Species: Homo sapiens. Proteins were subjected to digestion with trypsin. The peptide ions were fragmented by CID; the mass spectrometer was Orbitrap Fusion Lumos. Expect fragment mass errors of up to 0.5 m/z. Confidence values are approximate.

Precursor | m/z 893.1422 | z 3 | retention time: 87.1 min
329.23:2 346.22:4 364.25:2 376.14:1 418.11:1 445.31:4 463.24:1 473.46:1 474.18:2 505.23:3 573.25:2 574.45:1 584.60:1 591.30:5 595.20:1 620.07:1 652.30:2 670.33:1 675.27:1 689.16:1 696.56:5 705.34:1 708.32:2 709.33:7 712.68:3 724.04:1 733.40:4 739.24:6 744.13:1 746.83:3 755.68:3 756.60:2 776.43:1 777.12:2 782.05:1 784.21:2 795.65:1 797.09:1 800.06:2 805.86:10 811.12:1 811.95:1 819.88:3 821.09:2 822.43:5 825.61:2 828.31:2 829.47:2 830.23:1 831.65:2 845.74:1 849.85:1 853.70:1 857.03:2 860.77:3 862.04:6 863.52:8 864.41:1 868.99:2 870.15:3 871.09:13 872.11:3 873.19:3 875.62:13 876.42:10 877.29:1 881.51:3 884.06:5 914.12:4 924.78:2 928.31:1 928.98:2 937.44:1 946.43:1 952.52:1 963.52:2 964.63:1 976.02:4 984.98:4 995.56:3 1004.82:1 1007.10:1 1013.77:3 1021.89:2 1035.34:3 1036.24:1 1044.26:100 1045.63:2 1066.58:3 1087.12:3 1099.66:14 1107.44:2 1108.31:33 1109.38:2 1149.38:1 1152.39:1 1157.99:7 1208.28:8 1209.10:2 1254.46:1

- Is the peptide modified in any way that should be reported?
  Yes. To report: a TMT 6/10/11-plex tag on K12 and a TMT 6/10/11-plex tag on K19.

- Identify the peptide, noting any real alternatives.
  YVTVQPYTSQSK(+229.16)DEIGFEK(+229.16) (confidence 99%)

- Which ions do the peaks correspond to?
  505.23 y2
591.30 b5
709.33 y4
805.86 y17+++
819.88 y10++
822.43 y5
863.52 y11++
914.12 y12++
984.98 b15++
995.56 y13++
1013.77 b16++
1044.26 y14++
1066.58 y7
1087.12 b17++
1108.31 y15++
1208.28 y17++

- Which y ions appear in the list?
  y2, y4, y5, y7, y10, y11, y12, y13, y14, y15 and y17.

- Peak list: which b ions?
  b5, b15, b16 and b17.

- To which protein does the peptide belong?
  SH3 and PX domain-containing protein 2A (SH3PXD2A, Q5TCZ1), residues 271 to 289.

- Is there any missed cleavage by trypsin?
  Missed after K12; count 1.